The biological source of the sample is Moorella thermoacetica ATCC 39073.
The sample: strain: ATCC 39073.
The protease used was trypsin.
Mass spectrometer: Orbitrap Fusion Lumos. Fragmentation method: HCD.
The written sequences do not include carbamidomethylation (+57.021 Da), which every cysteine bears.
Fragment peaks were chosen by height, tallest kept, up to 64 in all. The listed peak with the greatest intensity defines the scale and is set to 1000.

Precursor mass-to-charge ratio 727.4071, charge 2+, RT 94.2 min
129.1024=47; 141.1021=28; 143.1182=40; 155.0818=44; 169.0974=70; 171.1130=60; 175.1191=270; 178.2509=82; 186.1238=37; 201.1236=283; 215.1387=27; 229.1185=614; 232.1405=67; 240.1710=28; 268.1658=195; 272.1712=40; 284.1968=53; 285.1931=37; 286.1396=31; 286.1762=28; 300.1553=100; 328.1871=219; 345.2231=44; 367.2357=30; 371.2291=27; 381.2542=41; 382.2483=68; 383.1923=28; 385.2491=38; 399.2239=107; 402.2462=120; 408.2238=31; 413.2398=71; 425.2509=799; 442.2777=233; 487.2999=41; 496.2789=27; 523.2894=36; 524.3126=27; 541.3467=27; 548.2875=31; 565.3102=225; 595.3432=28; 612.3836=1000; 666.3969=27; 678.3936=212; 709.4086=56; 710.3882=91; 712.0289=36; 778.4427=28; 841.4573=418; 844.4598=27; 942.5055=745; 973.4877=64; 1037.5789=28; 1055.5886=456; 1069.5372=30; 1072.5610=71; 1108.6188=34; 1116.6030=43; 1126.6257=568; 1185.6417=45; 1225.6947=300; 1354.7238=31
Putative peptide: VEVALTYIYGIGR 0.99
Elemental formula: C68H108N16O19; Monoisotopic mass: 1452.7977 Da; Mass error: +1.4 ppm; Bonds covered: 11 of 12; Precursor neutral mass: 1452.800 Da; Order taken from the database: V1-E2
Peak labels: 143.12 -> int(VA-28), 171.11 -> int(VA), 175.12 -> y(1), 201.12 -> a(2), 215.14 -> int(LT), 229.12 -> b(2), 232.14 -> y(2), 268.17 -> int(ALT-18), 284.20 -> int(VAL), 286.18 -> int(ALT), 300.16 -> int(EVA), 328.19 -> b(3), 345.22 -> y(3), 371.23 -> a(4), 399.22 -> b(4), 402.25 -> y(4), 413.24 -> int(EVAL), 548.29 -> y(5)-17, 565.31 -> y(5), 595.34 -> b(6)-18, 678.39 -> y(6), 841.46 -> y(7), 942.51 -> y(8), 1037.58 -> y(9)-18, 1055.59 -> y(9), 1108.62 -> y(10)-18, 1126.63 -> y(10), 1225.69 -> y(11)